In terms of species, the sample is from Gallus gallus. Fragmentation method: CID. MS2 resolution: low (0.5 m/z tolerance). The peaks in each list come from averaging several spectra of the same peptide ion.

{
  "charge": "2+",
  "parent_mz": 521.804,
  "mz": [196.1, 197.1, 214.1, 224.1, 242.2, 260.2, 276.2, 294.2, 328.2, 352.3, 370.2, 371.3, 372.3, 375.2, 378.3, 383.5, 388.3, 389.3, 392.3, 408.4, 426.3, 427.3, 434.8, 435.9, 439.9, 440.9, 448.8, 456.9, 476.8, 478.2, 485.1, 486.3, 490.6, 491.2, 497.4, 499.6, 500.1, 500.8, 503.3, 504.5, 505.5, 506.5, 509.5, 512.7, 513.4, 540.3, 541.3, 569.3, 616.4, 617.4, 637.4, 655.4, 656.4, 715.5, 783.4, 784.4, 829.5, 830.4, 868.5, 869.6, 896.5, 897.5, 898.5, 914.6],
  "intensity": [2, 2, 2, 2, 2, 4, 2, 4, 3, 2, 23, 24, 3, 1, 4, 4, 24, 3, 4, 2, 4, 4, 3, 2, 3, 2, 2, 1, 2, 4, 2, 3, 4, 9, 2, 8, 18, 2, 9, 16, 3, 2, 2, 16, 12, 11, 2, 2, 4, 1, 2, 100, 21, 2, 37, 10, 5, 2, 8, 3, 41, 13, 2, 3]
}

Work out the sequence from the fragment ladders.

The precursor ion at m/z 521.804 carries charge 2+, so its neutral mass is 1041.593 Da.

The y ladder begins at 19.018 (water plus a proton) and is read from the C-terminus:
y2 260.2: +241.2 = a gap, perhaps K/Q + L/I
y3 388.3: +128.1 = K/Q
y4 503.3: +115.0 = D
y5 616.4: +113.1 = L/I
y6 715.5: +99.1 = V
y7 829.5: +114.0 = N
How far from the last y ion to MH+? 213.1 = a gap, perhaps G + R, or N + V

b series read N-terminus first; origin at a proton (1.007):
b2 214.1: +213.1 = a gap, perhaps G + R, or N + V
b3 328.2: +114.1 = N
b4 427.3: +99.1 = V
b5 540.3: +113.0 = L/I
b6 655.4: +115.1 = D
b7 783.4: +128.0 = K/Q
b8 896.5: +113.1 = L/I
Remaining mass between the last b ion and MH+ - H2O: 128.1 = K/Q

These steps get as far as {213.1}NVLD(K/Q)L(K/Q), leaving the gaps open. Each L may be isoleucine.

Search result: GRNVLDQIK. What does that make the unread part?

The gap of 213.1 is GR, calculated 213.123.
Peptide mass: 1041.593 Da (calculated).

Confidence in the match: 99%
Annotation:
ion	m/z
b2-NH3	197.1
b2	214.1
y2	260.2
b3	328.2
y3-H2O	370.2
y3-NH3	371.3
y3-NH3 M+1	372.3
y3	388.3
y3 M+1	389.3
b4	427.3
y4-NH3	486.3
y4	503.3
p-H2O(2+)	512.7
b5	540.3
b5 M+1	541.3
y5	616.4
y5 M+1	617.4
b6-H2O	637.4
b6	655.4
b6 M+1	656.4
y6	715.5
b7	783.4
b7 M+1	784.4
y7	829.5
y7 M+1	830.4
a8	868.5
b8	896.5
b8 M+1	897.5